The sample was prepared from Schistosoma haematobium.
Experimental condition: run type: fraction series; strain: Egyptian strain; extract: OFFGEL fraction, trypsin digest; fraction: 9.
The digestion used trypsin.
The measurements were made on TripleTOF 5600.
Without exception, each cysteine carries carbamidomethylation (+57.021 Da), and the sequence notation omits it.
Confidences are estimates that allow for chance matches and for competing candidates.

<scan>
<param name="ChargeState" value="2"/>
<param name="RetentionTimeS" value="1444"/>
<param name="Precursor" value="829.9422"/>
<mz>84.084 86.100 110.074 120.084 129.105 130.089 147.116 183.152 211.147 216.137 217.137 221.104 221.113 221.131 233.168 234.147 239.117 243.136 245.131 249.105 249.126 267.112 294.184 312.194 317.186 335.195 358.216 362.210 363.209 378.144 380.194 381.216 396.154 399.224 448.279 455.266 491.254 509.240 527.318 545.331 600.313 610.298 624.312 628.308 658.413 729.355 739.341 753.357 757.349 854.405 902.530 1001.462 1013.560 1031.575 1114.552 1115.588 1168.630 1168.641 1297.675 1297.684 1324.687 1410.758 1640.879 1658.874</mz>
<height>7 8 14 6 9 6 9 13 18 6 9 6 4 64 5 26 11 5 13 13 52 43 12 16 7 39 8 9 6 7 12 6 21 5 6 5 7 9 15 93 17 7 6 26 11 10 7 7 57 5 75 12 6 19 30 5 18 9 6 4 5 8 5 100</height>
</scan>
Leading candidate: TFIEHEPFLPLTSK
Probability correct: 0.99
Chemical formula: C79H119N17O22 | Calculated monoisotopic mass: 1657.8716 Da | Matched intensity: 71% | Order not fixed by the main ion series: T1-F2, S13-K14
Annotation:
1658.874	precursor
545.331	y5
902.530	y8
221.131	a2
757.349	b6
249.126	b2
335.195	y3
1114.552	b9
234.147	y2
628.308	b5
1031.575	y9
600.313	a5
527.318	y5-H2O
110.074	imm. H
380.194	int IEH
1001.462	b8
658.413	y6
729.355	a6
1168.641	y10
362.210	b3
1410.758	y12
610.298	b5-H2O
739.341	b6-H2O
317.186	y3-H2O
491.254	b4
1013.560	y9-H2O
120.084	imm. F
1297.675	y11
448.279	y4
216.137	y2-H2O
399.224	int PLTS
455.266	int PFLP
854.405	b7
1324.687	b11